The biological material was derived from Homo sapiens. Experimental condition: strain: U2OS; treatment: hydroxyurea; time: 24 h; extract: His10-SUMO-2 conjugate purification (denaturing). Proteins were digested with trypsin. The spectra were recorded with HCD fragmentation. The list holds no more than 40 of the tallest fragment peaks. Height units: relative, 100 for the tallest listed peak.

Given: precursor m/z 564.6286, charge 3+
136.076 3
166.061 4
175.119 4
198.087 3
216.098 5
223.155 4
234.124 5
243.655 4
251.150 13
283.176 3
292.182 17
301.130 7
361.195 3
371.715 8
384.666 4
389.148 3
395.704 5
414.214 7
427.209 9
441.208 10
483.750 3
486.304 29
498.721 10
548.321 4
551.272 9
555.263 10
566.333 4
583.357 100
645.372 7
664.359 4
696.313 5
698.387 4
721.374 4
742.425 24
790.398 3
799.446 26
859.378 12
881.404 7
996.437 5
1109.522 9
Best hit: LHYHLGC[Carbamidomethyl]LDPPLTR (99%)
PTMs: carbamidomethylation on C7 | Formula: C76H118N22O20S | Calculated monoisotopic mass: 1690.8613 Da | Error: +1.5 ppm | Share of listed intensity explained: 65% | Species: Homo sapiens | Precursor neutral mass: 1690.864 Da
Labelled peaks: {"Y immonium": 136.076, "y1": 175.119, "a2": 223.155, "y4++": 243.655, "b2": 251.150, "y5-H2O++": 283.176, "y5++": 292.182, "internal-HY": 301.130, "b6++": 361.195, "internal-C[Carbamidomethyl]LD": 389.148, "b3": 414.214, "b7++": 441.208, "y4": 486.304, "b4": 551.272, "b9++": 555.263, "y5-NH3": 566.333, "y5": 583.357, "b5": 664.359, "y6": 698.387, "b6": 721.374, "b7": 881.404, "b9": 1109.522}